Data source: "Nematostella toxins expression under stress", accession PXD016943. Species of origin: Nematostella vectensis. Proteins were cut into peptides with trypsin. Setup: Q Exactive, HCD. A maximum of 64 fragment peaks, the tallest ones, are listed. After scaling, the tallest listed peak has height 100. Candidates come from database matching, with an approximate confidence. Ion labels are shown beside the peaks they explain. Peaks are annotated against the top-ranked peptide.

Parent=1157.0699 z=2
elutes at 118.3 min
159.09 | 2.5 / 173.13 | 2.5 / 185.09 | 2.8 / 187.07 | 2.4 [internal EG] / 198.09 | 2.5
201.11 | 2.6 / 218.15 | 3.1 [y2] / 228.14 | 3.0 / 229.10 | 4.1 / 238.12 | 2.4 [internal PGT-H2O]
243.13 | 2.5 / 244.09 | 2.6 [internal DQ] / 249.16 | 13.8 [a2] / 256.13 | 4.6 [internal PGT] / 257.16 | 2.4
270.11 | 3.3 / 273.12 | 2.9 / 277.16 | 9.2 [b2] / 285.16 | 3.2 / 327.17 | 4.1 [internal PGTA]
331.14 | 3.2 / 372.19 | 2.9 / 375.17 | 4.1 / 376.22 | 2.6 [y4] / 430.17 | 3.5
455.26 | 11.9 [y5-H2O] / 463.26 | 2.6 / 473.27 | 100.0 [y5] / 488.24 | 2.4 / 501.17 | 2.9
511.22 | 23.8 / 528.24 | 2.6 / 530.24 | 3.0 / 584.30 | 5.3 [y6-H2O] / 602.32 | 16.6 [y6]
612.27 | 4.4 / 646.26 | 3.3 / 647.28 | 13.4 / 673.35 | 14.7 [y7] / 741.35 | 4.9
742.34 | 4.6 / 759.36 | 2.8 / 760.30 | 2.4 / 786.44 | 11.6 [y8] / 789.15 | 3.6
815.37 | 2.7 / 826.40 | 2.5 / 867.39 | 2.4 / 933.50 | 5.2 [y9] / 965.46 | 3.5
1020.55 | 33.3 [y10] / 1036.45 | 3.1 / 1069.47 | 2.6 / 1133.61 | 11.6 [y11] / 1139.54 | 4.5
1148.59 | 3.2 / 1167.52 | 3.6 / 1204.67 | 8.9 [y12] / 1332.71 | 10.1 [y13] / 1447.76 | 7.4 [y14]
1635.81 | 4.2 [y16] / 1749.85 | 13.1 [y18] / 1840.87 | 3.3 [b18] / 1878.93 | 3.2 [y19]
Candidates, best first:
#1 YIGTEGGGMDQAISFLAEPGTAK	firm, 99%
Formula: C101H157N25O35S
Theoretical neutral mass: 2312.0995 Da
Explained intensity: 67%
Backbone bonds with an ion: 16 of 22
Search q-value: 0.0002
Source protein: N-acetylgalactosamine kinase (NEMVEDRAFT_v1g197607, A7RIH5)
Position in protein: 172-194
Organism: Nematostella vectensis
Precursor neutral mass: 2312.125 Da